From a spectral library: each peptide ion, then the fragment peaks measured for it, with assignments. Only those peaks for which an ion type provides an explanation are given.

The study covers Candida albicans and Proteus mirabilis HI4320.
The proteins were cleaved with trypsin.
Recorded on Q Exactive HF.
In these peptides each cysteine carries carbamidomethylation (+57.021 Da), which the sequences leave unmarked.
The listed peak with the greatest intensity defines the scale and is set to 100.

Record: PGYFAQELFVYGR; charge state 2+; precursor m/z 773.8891
120.081 , 44 immonium F; 127.087 , 18 a2+; 136.075 , 86 immonium Y; 155.082 , 100 b2+; 158.092 , 16 y1-NH3+; 175.119 , 45 y1+; 232.141 , 12 y2+; 283.143 , 21 internal-YF-CO; 311.139 , 16 internal-YF; 318.146 , 57 b3+;
395.203 , 23 y3+; 754.416 , 25 y6+; 883.463 , 27 y7+; 1011.519 , 25 y8+; 1082.557 , 29 y9+; 1229.630 , 23 y10+
Confidence: confident

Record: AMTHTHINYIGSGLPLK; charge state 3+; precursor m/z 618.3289
129.102 , 26 y1-H2O+; 130.087 , 25 y1-NH3+; 136.076 , 48 immonium Y; 147.113 , 35 y1+; 175.090 , 35 a2+; 203.085 , 14 b2+; 258.145 , 8 internal-IGS; 260.196 , 21 y2+; 315.166 , 8 internal-IGSG; 339.238 , 8 y3-H2O+;
340.161 , 7 internal-THT; 357.250 , 100 y3+; 453.718 , 12 b8++; 470.336 , 6 y4+; 477.222 , 6 internal-THTH; 524.227 , 6 b5-H2O+; 542.242 , 8 b5+; 651.306 , 12 a6+; 661.284 , 11 b6-H2O+; 671.411 , 41 y7+;
679.296 , 21 b6+; 764.383 , 5 a7+; 784.489 , 8 y8+; 792.382 , 9 b7+; 906.416 , 7 b8+
Confidence: confident